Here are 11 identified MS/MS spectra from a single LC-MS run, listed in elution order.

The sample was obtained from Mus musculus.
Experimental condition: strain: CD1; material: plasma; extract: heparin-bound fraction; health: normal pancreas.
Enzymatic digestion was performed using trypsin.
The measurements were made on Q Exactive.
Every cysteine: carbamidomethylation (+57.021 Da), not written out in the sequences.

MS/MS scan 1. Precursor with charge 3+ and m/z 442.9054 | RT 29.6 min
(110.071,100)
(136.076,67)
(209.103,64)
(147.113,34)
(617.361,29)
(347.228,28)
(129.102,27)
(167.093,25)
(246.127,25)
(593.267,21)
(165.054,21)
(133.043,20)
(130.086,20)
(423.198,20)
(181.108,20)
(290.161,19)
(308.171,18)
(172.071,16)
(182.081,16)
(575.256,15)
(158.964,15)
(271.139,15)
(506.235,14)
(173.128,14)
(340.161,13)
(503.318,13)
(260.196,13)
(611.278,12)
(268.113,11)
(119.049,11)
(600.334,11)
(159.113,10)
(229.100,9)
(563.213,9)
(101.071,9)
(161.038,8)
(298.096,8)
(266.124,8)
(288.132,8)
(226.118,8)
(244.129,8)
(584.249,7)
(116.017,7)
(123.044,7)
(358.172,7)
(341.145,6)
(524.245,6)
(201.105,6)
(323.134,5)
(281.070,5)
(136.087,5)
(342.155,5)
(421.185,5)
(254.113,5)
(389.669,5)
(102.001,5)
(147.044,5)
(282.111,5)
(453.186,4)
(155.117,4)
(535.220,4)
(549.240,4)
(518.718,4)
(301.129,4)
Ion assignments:
| m/z | ion |
|---|---|
| 147.113 | y1 |
| 260.196 | y2 |
| 347.228 | y3 |
| 503.318 | y5 |
| 617.361 | y6 |
| 209.103 | b2 |
| 308.171 | b3 |
| 423.198 | b4 |
| 524.245 | b5 |
| 611.278 | b6 |
| 129.102 | y1-H2O |
| 130.086 | y1-NH3 |
| 600.334 | y6-NH3 |
| 290.161 | b3-H2O |
| 506.235 | b5-H2O |
| 593.267 | b6-H2O |
| 181.108 | a2 |
| 172.071 | internal-NG |
| 226.118 | internal-GVS-H2O |
| 244.129 | internal-GVS |
| 271.139 | internal-VNG |
| 358.172 | internal-SVNG |
| 110.071 | Imm-H |
Peptide candidates:
* HAVDTSVNGVSIK (secure, 99%)
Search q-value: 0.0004; Order not shown by the fragments: H1-A2, G9-V10

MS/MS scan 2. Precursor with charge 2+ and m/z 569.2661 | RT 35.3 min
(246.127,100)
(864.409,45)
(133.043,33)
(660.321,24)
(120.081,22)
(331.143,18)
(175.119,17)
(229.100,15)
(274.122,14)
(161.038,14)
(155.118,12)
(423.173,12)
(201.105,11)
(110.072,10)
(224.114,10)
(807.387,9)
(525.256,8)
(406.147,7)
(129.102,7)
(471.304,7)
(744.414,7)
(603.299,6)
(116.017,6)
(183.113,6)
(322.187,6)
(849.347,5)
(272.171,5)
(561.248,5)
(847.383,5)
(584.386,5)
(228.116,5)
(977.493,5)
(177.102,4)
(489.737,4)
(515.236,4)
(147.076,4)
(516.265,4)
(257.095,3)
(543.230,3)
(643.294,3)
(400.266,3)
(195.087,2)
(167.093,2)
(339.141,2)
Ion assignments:
| m/z | ion |
|---|---|
| 175.119 | y1 |
| 807.387 | y7 |
| 864.409 | y8 |
| 977.493 | y9 |
| 274.122 | b2 |
| 331.143 | b3 |
| 847.383 | y8-NH3 |
| 133.043 | a1 |
| 246.127 | a2 |
Peptide candidates:
* CLGMGRNSSR (probable, 90%)
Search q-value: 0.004; Order not shown by the fragments: M4-S9

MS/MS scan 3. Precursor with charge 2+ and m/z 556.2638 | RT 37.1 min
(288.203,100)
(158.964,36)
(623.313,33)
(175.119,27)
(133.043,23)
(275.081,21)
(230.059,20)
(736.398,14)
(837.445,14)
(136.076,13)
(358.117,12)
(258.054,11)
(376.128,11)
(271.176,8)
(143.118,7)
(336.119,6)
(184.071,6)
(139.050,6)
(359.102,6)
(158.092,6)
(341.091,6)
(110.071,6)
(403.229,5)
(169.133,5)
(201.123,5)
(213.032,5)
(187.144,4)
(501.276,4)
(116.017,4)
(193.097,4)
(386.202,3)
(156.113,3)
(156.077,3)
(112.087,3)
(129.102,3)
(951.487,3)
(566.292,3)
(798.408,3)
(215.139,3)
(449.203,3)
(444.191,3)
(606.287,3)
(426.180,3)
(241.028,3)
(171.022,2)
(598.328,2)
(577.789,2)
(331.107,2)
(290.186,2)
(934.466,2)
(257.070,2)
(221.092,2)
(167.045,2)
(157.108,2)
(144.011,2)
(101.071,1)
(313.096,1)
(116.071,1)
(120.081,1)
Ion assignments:
| m/z | ion |
|---|---|
| 175.119 | y1 |
| 288.203 | y2 |
| 403.229 | y3 |
| 566.292 | y4 |
| 623.313 | y5 |
| 736.398 | y6 |
| 837.445 | y7 |
| 951.487 | y8 |
| 275.081 | b2 |
| 376.128 | b3 |
| 157.108 | y1-H2O |
| 158.092 | y1-NH3 |
| 271.176 | y2-NH3 |
| 386.202 | y3-NH3 |
| 606.287 | y5-NH3 |
| 934.466 | y8-NH3 |
| 257.070 | b2-H2O |
| 258.054 | b2-NH3 |
| 358.117 | b3-H2O |
| 359.102 | b3-NH3 |
| 133.043 | a1 |
| 187.144 | internal-TL-CO |
| 193.097 | internal-GY-CO |
| 215.139 | internal-TL |
| 221.092 | internal-GY |
| 336.119 | internal-GYD |
| 449.203 | internal-LGYD |
| 112.087 | Imm-R-NH3 |
| 136.076 | Imm-Y |
Peptide candidates:
* CNTLGYDIR (secure, 99%)
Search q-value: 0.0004; Order not shown by the fragments: none

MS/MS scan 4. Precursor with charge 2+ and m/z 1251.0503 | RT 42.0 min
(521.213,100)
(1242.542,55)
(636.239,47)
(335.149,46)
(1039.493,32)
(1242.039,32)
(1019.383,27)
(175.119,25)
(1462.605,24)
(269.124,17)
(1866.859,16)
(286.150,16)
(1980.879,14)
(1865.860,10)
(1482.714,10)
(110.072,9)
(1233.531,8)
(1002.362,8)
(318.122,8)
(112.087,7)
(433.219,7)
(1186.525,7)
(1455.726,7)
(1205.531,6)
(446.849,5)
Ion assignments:
| m/z | ion |
|---|---|
| 175.119 | y1 |
| 335.149 | y2 |
| 521.213 | y4 |
| 636.239 | y5 |
| 1019.383 | y9 |
| 1462.605 | y13 |
| 1186.525 | y21²⁺ |
| 286.150 | b2 |
| 433.219 | b3 |
| 1039.493 | b9 |
| 1482.714 | b13 |
| 1865.860 | b17 |
| 1980.879 | b18 |
| 318.122 | y2-NH3 |
| 1002.362 | y9-NH3 |
| 269.124 | b2-NH3 |
| 1242.039 | prec-H2O²⁺ |
| 1242.542 | prec-NH3²⁺ |
| 110.072 | Imm-H |
| 112.087 | Imm-R-NH3 |
| 1866.859 | b17 isotope |
Peptide candidates:
* ERFPSLHGDCVALPNGDDGECR (probable, 90%)
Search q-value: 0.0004; Order not shown by the fragments: P4-D9, C10-L13, P14-D17, G19-E20

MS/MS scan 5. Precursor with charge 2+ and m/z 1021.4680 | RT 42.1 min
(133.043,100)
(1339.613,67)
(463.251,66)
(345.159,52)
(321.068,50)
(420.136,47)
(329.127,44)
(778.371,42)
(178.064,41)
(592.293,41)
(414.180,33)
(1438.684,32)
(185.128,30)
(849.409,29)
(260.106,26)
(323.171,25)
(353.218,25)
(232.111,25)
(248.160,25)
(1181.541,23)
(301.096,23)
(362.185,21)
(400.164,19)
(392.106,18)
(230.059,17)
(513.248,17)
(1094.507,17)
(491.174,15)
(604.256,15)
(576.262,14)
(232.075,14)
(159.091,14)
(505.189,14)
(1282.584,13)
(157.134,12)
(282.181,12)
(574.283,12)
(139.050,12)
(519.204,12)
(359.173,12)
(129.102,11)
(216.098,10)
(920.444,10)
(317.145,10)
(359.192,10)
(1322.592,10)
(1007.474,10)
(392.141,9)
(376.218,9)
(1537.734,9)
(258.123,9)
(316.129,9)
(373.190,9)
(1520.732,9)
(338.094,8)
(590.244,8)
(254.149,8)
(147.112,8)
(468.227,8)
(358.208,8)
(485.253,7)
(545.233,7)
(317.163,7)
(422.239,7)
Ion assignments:
| m/z | ion |
|---|---|
| 147.112 | y1 |
| 248.160 | y2 |
| 376.218 | y3 |
| 463.251 | y4 |
| 592.293 | y5 |
| 778.371 | y6 |
| 849.409 | y7 |
| 920.444 | y8 |
| 1007.474 | y9 |
| 1094.507 | y10 |
| 1181.541 | y11 |
| 1282.584 | y12 |
| 1339.613 | y13 |
| 1438.684 | y14 |
| 1537.734 | y15 |
| 185.128 | b2 |
| 345.159 | b3 |
| 505.189 | b4 |
| 604.256 | b5 |
| 129.102 | y1-H2O |
| 358.208 | y3-H2O |
| 359.192 | y3-NH3 |
| 574.283 | y5-H2O |
| 1322.592 | y13-NH3 |
| 1520.732 | y15-NH3 |
| 157.134 | a2 |
| 317.163 | a3 |
| 576.262 | a5 |
| 216.098 | internal-SQ |
| 232.075 | internal-AC |
| 232.111 | internal-CV-CO |
| 258.123 | internal-AW |
| 260.106 | internal-CV |
| 316.129 | internal-WE |
| 317.145 | internal-SQT |
| 321.068 | internal-CC |
| 359.173 | internal-CVV |
| 392.106 | internal-ACC |
| 420.136 | internal-CCV |
| 491.174 | internal-ACCV |
| 519.204 | internal-CCVV |
| 133.043 | Imm-C(cam) |
| 159.091 | Imm-W |
Peptide candidates:
* LACCVVGTSSSAAWESQTK (secure, 99%)
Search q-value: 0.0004; Order not shown by the fragments: L1-A2

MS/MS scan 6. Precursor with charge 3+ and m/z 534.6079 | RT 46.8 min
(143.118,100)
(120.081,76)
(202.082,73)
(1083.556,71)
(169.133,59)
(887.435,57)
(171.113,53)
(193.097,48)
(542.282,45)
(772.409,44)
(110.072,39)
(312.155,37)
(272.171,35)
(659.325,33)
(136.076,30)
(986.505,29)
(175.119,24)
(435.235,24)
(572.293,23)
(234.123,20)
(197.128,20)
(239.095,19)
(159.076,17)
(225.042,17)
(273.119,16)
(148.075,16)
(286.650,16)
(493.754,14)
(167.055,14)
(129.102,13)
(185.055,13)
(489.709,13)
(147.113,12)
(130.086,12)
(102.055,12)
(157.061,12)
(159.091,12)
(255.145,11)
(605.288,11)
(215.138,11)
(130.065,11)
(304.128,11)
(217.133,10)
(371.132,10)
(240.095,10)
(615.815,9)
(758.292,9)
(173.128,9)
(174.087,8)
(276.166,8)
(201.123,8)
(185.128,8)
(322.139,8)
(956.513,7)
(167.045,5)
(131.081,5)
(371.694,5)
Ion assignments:
| m/z | ion |
|---|---|
| 175.119 | y1 |
| 272.171 | y2 |
| 435.235 | y3 |
| 572.293 | y4 |
| 286.650 | y4²⁺ |
| 659.325 | y5 |
| 772.409 | y6 |
| 887.435 | y7 |
| 986.505 | y8 |
| 493.754 | y8²⁺ |
| 1083.556 | y9 |
| 542.282 | y9²⁺ |
| 615.815 | y10²⁺ |
| 171.113 | b2 |
| 255.145 | y2-NH3 |
| 143.118 | a2 |
| 131.081 | internal-AS-CO |
| 159.076 | internal-AS |
| 169.133 | internal-PV-CO |
| 173.128 | internal-LS-CO |
| 174.087 | internal-SN-CO |
| 197.128 | internal-PV |
| 201.123 | internal-LS |
| 202.082 | internal-SN |
| 273.119 | internal-ASN |
| 312.155 | internal-PVD |
| 110.072 | Imm-H |
| 120.081 | Imm-F |
| 136.076 | Imm-Y |
Peptide candidates:
* VASNFPVDLSHYPR (secure, 99%)
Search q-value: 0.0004; Order not shown by the fragments: V1-A2, S3-N4

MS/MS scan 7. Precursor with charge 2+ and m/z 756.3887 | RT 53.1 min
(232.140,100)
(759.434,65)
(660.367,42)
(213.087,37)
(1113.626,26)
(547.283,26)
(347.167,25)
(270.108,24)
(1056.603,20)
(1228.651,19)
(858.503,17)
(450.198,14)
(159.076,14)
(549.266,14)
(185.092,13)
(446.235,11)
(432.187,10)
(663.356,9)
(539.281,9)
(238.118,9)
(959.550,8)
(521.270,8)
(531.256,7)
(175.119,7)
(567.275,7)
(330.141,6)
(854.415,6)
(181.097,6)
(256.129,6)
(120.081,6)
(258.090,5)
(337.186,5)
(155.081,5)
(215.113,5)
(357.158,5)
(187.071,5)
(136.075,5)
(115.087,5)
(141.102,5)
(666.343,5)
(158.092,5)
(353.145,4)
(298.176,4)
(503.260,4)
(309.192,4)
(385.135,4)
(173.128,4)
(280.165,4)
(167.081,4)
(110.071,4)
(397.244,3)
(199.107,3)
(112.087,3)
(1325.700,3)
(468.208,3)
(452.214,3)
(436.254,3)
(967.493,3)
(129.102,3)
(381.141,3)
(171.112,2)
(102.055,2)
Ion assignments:
| m/z | ion |
|---|---|
| 175.119 | y1 |
| 232.140 | y2 |
| 347.167 | y3 |
| 446.235 | y4 |
| 547.283 | y5 |
| 660.367 | y6 |
| 759.434 | y7 |
| 858.503 | y8 |
| 959.550 | y9 |
| 1056.603 | y10 |
| 1113.626 | y11 |
| 1228.651 | y12 |
| 1325.700 | y13 |
| 663.356 | y13²⁺ |
| 187.071 | b2 |
| 158.092 | y1-NH3 |
| 215.113 | y2-NH3 |
| 330.141 | y3-NH3 |
| 381.141 | b4-H2O |
| 159.076 | a2 |
| 256.129 | a3 |
| 155.081 | internal-GP |
| 171.112 | internal-PT-CO |
| 181.097 | internal-PT-H2O |
| 185.092 | internal-PD-CO |
| 199.107 | internal-PT |
| 213.087 | internal-PD |
| 270.108 | internal-PDG |
| 280.165 | internal-PTV-H2O |
| 298.176 | internal-PTV |
| 397.244 | internal-PTVV |
| 468.208 | internal-PDGPT |
| 567.275 | internal-PDGPTV |
| 112.087 | Imm-R-NH3 |
Peptide candidates:
* DAPDGPTVVLTVDGR (secure, 99%)
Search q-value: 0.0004; Order not shown by the fragments: D1-A2

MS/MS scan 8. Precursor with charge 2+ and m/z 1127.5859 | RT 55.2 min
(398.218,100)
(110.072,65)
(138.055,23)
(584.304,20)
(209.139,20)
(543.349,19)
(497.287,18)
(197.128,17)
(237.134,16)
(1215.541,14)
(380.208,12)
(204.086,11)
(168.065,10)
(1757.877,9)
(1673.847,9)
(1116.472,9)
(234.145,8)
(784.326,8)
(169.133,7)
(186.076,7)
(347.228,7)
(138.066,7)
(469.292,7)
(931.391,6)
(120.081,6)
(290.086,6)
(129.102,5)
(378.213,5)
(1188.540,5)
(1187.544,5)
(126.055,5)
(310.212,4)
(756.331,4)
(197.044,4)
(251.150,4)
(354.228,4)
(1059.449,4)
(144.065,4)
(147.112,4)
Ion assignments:
| m/z | ion |
|---|---|
| 147.112 | y1 |
| 234.145 | y2 |
| 347.228 | y3 |
| 543.349 | y5 |
| 1757.877 | y16 |
| 398.218 | b3 |
| 497.287 | b4 |
| 129.102 | y1-H2O |
| 380.208 | b3-H2O |
| 469.292 | a4 |
| 169.133 | internal-VP-CO |
| 197.128 | internal-VP |
| 209.139 | internal-HV-CO |
| 237.134 | internal-HV |
| 251.150 | internal-LH |
| 310.212 | internal-PVI |
| 110.072 | Imm-H |
| 120.081 | Imm-F |
Peptide candidates:
* FLHVPDTFEGHFQGVPVISK (probable, 90%)
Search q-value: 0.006; Order not shown by the fragments: F1-H3, P5-V15, P16-V17

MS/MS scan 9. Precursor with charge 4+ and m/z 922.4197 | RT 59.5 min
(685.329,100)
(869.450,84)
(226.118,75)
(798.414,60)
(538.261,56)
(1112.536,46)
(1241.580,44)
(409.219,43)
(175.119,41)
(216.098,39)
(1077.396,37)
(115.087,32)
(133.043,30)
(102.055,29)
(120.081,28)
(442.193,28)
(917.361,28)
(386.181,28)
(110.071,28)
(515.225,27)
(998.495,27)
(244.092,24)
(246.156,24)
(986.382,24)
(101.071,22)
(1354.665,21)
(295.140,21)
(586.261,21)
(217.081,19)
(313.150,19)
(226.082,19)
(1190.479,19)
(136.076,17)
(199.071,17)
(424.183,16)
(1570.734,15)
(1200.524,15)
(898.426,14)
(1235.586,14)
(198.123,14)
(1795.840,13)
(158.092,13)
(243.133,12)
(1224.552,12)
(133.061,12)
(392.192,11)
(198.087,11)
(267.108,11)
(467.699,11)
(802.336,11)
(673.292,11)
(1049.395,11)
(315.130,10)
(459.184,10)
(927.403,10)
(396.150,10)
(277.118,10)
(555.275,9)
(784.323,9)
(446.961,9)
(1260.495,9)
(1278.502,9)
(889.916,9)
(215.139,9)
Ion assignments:
| m/z | ion |
|---|---|
| 175.119 | y1 |
| 246.156 | y2 |
| 409.219 | y3 |
| 538.261 | y4 |
| 685.329 | y5 |
| 798.414 | y6 |
| 869.450 | y7 |
| 998.495 | y8 |
| 1112.536 | y9 |
| 1241.580 | y10 |
| 1354.665 | y11 |
| 1570.734 | y13 |
| 1795.840 | y15 |
| 898.426 | y15²⁺ |
| 386.181 | b3 |
| 515.225 | b4 |
| 586.261 | b5 |
| 673.292 | b6 |
| 802.336 | b7 |
| 917.361 | b8 |
| 459.184 | b8²⁺ |
| 1077.396 | b9 |
| 1190.479 | b10 |
| 158.092 | y1-NH3 |
| 392.192 | y3-NH3 |
| 1224.552 | y10-NH3 |
| 889.916 | y15-NH3²⁺ |
| 784.323 | b7-H2O |
| 1049.395 | a9 |
| 198.087 | internal-SQ-H2O |
| 198.123 | internal-PQ-CO |
| 199.071 | internal-SE-H2O |
| 215.139 | internal-TL |
| 216.098 | internal-SQ |
| 217.081 | internal-SE |
| 226.082 | internal-EN-H2O |
| 226.118 | internal-PQ |
| 243.133 | internal-EL |
| 244.092 | internal-EN |
| 267.108 | internal-HE |
| 277.118 | internal-FE |
| 295.140 | internal-PQS-H2O |
| 313.150 | internal-PQS |
| 315.130 | internal-NEA |
| 442.193 | internal-PQSE |
| 555.275 | internal-PQSEL |
| 101.071 | Imm-Q |
| 102.055 | Imm-E |
| 110.071 | Imm-H |
| 120.081 | Imm-F |
| 133.043 | Imm-C(cam) |
| 136.076 | Imm-Y |
Peptide candidates:
* TFHEASEDCISQGGTLGTPQSELENEALFEYAR (secure, 99%)
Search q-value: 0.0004; Order not shown by the fragments: T1-H3, S11-T18, P19-Q20, S21-E22

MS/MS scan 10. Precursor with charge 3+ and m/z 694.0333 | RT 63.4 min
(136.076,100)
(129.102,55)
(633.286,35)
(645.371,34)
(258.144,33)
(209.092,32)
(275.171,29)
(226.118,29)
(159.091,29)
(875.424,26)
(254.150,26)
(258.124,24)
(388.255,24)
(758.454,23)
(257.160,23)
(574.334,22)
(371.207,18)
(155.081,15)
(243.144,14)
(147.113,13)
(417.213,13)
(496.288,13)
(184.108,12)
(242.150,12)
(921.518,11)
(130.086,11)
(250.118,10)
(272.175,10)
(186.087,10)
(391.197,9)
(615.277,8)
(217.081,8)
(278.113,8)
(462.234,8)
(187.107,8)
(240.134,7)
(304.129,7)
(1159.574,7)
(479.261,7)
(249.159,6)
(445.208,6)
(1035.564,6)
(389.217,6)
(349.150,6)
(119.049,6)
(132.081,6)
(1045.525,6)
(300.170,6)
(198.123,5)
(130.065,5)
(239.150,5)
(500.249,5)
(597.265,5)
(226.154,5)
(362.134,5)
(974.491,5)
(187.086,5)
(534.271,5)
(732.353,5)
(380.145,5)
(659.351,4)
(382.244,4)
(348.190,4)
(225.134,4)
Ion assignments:
| m/z | ion |
|---|---|
| 147.113 | y1 |
| 275.171 | y2 |
| 388.255 | y3 |
| 574.334 | y4 |
| 645.371 | y5 |
| 758.454 | y6 |
| 921.518 | y7 |
| 1035.564 | y8 |
| 243.144 | b2 |
| 496.288 | b5 |
| 659.351 | b6 |
| 875.424 | b8 |
| 974.491 | b9 |
| 1045.525 | b10 |
| 1159.574 | b11 |
| 129.102 | y1-H2O |
| 130.086 | y1-NH3 |
| 257.160 | y2-H2O |
| 258.144 | y2-NH3 |
| 225.134 | b2-H2O |
| 226.118 | b2-NH3 |
| 479.261 | b5-NH3 |
| 240.134 | b5-NH3²⁺ |
| 155.081 | internal-PG |
| 186.087 | internal-AN |
| 217.081 | internal-TD |
| 226.154 | internal-KP |
| 242.150 | internal-IQ |
| 250.118 | internal-NY-CO |
| 254.150 | internal-PGV |
| 258.124 | internal-AW |
| 272.175 | internal-WI-CO |
| 278.113 | internal-NY |
| 300.170 | internal-WI |
| 348.190 | internal-YLA |
| 349.150 | internal-ANY |
| 362.134 | internal-YTD-H2O |
| 371.207 | internal-LAW |
| 380.145 | internal-YTD |
| 382.244 | internal-KPGV |
| 391.197 | internal-NYL |
| 417.213 | internal-PGVY |
| 462.234 | internal-ANYL |
| 534.271 | internal-YLAW |
| 633.286 | internal-PGVYTD |
| 136.076 | Imm-Y |
| 159.091 | Imm-W |
Peptide candidates:
* NKPGVYTDVANYLAWIQK (secure, 99%)
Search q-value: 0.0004; Order not shown by the fragments: N1-K2, P3-V5, T7-D8

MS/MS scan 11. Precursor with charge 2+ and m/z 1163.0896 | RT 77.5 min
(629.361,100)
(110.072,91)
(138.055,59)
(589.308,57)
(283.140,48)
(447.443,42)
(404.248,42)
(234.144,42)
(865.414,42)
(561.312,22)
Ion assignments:
| m/z | ion |
|---|---|
| 234.144 | y2 |
| 404.248 | y4 |
| 629.361 | y6 |
| 589.308 | b5 |
| 865.414 | b7 |
| 561.312 | a5 |
| 283.140 | internal-PQG |
| 110.072 | Imm-H |
Peptide candidates:
* (pyro)-QLVQHFEIDVDIFEPQGISK (probable, 90%)
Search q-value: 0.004; Order not shown by the fragments: Q1-H5, F6-E7, I8-E14, P15-Q16, G17-I18, S19-K20